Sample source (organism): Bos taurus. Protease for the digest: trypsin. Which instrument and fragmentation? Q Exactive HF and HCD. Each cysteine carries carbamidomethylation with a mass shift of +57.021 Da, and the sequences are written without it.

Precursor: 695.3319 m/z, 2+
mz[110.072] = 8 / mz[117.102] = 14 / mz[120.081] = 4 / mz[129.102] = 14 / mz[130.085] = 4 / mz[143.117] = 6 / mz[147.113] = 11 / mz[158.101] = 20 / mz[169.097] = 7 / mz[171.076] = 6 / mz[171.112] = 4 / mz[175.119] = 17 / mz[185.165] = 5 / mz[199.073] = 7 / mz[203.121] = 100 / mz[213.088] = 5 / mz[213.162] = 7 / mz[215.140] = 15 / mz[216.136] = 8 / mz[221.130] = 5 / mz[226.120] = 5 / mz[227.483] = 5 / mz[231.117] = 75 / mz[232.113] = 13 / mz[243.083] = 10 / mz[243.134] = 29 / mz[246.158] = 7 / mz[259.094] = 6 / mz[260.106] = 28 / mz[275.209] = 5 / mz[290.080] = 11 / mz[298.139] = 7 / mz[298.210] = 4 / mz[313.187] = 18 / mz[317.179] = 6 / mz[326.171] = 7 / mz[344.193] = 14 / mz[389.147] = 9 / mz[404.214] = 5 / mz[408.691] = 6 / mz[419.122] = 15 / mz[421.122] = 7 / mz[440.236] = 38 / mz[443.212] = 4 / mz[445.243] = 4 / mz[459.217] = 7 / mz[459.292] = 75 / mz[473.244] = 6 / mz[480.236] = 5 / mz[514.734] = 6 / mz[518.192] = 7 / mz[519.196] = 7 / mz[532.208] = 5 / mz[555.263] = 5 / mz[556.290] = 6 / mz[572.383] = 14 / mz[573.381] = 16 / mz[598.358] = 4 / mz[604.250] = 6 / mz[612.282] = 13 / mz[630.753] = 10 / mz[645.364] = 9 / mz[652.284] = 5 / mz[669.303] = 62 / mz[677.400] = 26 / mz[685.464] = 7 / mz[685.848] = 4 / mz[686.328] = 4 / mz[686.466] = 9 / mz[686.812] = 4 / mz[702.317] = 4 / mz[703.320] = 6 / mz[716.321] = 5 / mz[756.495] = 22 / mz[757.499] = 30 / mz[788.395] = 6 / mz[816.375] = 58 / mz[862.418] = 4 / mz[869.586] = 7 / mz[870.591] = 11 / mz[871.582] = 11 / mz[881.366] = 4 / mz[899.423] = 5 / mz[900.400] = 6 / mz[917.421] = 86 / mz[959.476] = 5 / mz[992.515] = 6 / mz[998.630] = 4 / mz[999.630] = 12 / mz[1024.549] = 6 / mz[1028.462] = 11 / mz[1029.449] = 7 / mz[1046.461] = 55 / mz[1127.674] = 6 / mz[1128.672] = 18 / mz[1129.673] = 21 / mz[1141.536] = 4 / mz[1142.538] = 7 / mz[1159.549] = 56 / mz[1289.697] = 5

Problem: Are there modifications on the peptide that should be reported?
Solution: No, nothing to report.

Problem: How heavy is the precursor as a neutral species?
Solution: 1388.649 Da, where the mass equals 2 times (m/z − 1.00728).

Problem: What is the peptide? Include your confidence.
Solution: MVLETFGGDGHAR
Assignment confidence: secure, 99%

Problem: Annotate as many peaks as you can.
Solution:
- a2, 203.12
- y9, 917.42
- b2, 231.12
- y7, 669.30
- y8, 816.38
- y11, 1159.55
- y10, 1046.46
- y4, 440.24
- internal LE, 243.13
- y1, 175.12
- internal LE-CO, 215.14
- y6, 612.28
- y10-H2O, 1028.46
- imm H, 110.07
- y9++, 459.22
- y10-NH3, 1029.45
- y2, 246.16
- b4, 473.24
- y10-H2O++, 514.73
- y9-NH3, 900.40
- y8++, 408.69
- y7-NH3, 652.28
- y5, 555.26
- y9-H2O, 899.42
- imm F, 120.08
- y11-H2O, 1141.54
- precursor-NH3++, 686.81
- precursor-H2O++, 686.33